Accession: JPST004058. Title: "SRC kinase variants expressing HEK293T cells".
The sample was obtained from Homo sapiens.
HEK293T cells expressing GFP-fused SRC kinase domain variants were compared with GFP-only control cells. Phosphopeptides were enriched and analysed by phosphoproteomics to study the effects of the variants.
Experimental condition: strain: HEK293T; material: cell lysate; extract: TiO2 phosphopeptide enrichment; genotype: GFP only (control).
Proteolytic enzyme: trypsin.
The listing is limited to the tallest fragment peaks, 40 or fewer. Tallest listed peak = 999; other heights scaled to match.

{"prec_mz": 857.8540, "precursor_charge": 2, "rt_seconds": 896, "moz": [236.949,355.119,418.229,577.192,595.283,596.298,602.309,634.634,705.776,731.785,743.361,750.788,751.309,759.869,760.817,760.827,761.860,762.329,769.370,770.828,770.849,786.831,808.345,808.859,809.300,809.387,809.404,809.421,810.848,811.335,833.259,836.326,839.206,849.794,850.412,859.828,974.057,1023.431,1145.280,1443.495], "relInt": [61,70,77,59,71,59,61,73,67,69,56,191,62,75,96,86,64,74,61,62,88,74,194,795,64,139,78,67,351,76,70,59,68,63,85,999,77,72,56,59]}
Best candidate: S[Phospho]RS[Phospho]PNRFDAHDPR
How sure: 60%
Competing matches: none found
Fragment annotation: y5 (595.283), prec-H3PO4++ (808.859), b11 (1443.495)